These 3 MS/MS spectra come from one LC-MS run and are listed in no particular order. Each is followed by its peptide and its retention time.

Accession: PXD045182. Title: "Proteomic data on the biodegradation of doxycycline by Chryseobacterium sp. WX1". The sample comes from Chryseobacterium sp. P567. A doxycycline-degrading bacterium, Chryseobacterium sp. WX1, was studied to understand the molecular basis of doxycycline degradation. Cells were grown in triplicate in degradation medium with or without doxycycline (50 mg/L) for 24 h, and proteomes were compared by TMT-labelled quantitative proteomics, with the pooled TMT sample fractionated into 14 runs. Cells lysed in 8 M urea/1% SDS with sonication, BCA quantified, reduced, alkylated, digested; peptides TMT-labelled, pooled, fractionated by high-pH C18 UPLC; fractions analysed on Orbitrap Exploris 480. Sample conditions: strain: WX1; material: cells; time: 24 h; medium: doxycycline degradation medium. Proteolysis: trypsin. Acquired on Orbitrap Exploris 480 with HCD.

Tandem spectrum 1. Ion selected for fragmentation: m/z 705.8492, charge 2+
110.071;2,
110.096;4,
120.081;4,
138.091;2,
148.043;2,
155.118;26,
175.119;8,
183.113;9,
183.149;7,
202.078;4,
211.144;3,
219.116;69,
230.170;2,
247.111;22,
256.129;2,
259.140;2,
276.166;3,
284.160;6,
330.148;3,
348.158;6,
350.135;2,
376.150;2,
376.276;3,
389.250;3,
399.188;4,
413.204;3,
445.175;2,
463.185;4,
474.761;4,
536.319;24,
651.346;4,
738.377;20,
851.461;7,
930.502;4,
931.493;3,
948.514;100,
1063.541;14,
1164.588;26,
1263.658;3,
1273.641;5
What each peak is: 120.081 -> imm F, 175.119 -> y1, 183.113 -> b2-CH4SO, 183.149 -> internal-PI-CO, 211.144 -> internal-PI, 219.116 -> a2, 247.111 -> b2, 259.140 -> y2-NH3, 276.166 -> y2, 284.160 -> b3-CH4SO, 330.148 -> b3-H2O, 348.158 -> b3, 350.135 -> internal-SDF, 389.250 -> y3, 399.188 -> b4-CH4SO, 413.204 -> internal-VTDP, 445.175 -> b4-H2O, 463.185 -> b4, 474.761 -> y8++, 536.319 -> y4, 651.346 -> y5, 738.377 -> y6, 851.461 -> y7, 930.502 -> y8-H2O, 931.493 -> y8-NH3, 948.514 -> y8, 1063.541 -> y9, 1164.588 -> y10, 1263.658 -> y11
Call: M(+15.99)VTDPISDFLTR
Confidence: firm
Retention time: 36.8 min

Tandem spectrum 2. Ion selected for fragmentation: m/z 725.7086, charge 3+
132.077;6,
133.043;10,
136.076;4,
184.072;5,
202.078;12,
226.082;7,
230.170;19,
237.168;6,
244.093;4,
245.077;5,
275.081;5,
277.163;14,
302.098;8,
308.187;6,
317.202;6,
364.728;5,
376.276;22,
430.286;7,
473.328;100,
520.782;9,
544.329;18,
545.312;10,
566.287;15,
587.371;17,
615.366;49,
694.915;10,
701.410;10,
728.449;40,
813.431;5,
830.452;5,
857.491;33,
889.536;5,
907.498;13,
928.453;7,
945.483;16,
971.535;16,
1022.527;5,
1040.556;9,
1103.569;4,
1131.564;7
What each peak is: 133.043 -> imm C(cam), 226.082 -> internal-EN-H2O, 230.170 -> intact tag, 237.168 -> y2++, 244.093 -> internal-EN, 245.077 -> internal-DE, 275.081 -> internal-NC(+57.02), 317.202 -> b1, 376.276 -> y1, 430.286 -> b2, 473.328 -> y2, 544.329 -> b3, 587.371 -> y3, 615.366 -> b4, 701.410 -> y4, 728.449 -> b5, 813.431 -> y5-NH3, 830.452 -> y5, 857.491 -> b6, 928.453 -> y6-NH3, 945.483 -> y6, 971.535 -> b7, 1103.569 -> a8, 1131.564 -> b8
Call: (+229.16)-SLNALENC(+57.02)VDENNPK(+229.16)
Confidence: firm
Retention time: 31.4 min

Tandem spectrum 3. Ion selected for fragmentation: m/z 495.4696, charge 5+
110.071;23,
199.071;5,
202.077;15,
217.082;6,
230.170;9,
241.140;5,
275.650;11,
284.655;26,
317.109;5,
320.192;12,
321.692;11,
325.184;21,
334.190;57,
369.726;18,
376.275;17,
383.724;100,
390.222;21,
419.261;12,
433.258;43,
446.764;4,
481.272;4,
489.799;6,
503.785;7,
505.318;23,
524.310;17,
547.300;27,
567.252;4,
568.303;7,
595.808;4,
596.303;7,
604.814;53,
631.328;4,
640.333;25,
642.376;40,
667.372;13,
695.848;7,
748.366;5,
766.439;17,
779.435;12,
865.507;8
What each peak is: 110.071 -> imm H, 199.071 -> internal-SE-H2O, 217.082 -> internal-SE, 230.170 -> intact tag, 241.140 -> b2++, 275.650 -> b3-H2O++, 284.655 -> b3++, 317.109 -> internal-N(+0.98)SN, 321.692 -> y3++, 325.184 -> b4-H2O++, 334.190 -> b4++, 376.275 -> y1, 383.724 -> b5++, 390.222 -> y4++, 433.258 -> b6++, 446.764 -> y5++, 481.272 -> b2, 489.799 -> b7++, 503.785 -> y6++, 505.318 -> y2, 524.310 -> b8-H2O++, 547.300 -> y7++, 568.303 -> b3, 595.808 -> y8-H2O++, 596.303 -> y8-NH3++, 604.814 -> y8++, 631.328 -> y9-H2O++, 640.333 -> y9++, 642.376 -> y3, 667.372 -> b4, 695.848 -> y10-H2O++, 748.366 -> y11++, 766.439 -> b5, 779.435 -> y4, 865.507 -> b6
Call: (+229.16)-NHSVVVLSEAN(+0.98)SNLHHEK(+229.16)
Confidence: good
Retention time: 20.6 min